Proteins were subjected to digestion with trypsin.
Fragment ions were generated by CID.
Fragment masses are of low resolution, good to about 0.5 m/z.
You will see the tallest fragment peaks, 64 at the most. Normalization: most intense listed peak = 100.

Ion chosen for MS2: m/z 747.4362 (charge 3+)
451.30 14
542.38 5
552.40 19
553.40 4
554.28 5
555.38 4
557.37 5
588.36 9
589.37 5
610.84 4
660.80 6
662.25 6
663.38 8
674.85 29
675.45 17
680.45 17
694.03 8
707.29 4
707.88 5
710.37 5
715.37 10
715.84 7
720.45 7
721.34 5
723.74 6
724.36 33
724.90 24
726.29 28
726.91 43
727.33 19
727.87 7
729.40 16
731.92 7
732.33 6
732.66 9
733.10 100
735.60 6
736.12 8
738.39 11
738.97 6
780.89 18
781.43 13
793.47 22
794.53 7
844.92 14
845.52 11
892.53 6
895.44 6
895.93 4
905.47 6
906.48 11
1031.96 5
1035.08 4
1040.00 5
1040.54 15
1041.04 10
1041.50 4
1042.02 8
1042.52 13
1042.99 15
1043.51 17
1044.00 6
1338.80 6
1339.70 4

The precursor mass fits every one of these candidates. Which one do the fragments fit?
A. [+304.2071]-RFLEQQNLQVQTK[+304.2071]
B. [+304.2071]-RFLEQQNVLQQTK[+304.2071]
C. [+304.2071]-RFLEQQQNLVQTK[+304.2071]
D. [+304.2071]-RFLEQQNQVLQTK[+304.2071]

Answer: D
Per candidate, the matched b and y ions number 9 for A, 10 for B, 10 for C and 13 for D.

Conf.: 99%
Fragment ions: b_9^2 at 724.36, b_8^2 at 674.85, y_4 at 793.47, y_2 at 552.40, b_10^2 at 780.89, y_3 at 680.45, b_11^2 at 844.92, y_1 at 451.30, b_9-H2O^2 at 715.37, y_3-NH3 at 663.38, y_4 isotope at 794.53, y_5 at 892.53, b_12^2 at 895.44, b_7^2 at 610.84, y_2 isotope at 553.40